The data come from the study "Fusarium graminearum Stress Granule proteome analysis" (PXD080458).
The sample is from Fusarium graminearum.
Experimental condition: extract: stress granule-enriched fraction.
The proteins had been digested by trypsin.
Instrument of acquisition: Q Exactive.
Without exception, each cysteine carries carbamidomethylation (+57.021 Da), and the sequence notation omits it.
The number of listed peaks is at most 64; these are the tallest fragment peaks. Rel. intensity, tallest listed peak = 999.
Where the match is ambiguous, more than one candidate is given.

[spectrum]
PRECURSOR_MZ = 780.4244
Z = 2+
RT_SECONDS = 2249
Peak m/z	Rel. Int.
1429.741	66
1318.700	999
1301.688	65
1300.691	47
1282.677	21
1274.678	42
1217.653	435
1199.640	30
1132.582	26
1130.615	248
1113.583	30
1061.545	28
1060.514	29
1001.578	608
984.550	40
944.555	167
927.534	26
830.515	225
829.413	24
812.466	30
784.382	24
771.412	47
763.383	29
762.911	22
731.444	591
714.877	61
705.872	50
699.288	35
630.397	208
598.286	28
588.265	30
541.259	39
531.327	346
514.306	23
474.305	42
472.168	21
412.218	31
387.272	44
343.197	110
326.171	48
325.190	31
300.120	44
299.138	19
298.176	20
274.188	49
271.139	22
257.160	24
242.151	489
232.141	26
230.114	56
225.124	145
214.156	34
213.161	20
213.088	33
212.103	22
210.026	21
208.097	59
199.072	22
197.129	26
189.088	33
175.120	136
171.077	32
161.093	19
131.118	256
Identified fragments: 175.120 = y(1) +R | 274.188 = y(2) +V | 387.272 = y(3) +I | 474.305 = y(4) +S | 531.327 = y(5) +G | 630.397 = y(6) +V | 731.444 = y(7) +T | 830.515 = y(8) +V | 944.555 = y(9) +N | 1001.578 = y(10) +G | 1130.615 = y(11) +E | 1217.653 = y(12) +S | 1318.700 = y(13) +T | 242.151 = b(2) +LQ | 343.197 = b(3) +T | 829.413 = b(8) | 257.160 = y(2)-NH3 | 927.534 = y(9)-NH3 | 984.550 = y(10)-NH3 | 1199.640 = y(12)-H2O | 1300.691 = y(13)-H2O | 1429.741 = y(14)-NH3 | 714.877 = y(14)-H2O^2 | 225.124 = b(2)-NH3 | 325.190 = b(3)-H2O | 326.171 = b(3)-NH3 | 412.218 = b(4)-H2O | 541.259 = b(5)-H2O | 598.286 = b(6)-H2O | 214.156 = a(2) | 161.093 = int. TS-CO | 171.077 = int. TS-H2O | 189.088 = int. TS | 212.103 = int. QT-H2O | 213.161 = int. IV | 230.114 = int. QT | 271.139 = int. GNV | 1301.688 = y(13)-H2O+i
Hits:
  LQTSEGNVTVGSIVR - 99%
Theoretical neutral mass: 1558.8315 Da
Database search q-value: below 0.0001
Source protein: Mitochondrial carnitine carrier (FUG_LOCUS187848, A0A2H3FI36)
Position in protein: 277-291
Organism: Gibberella zeae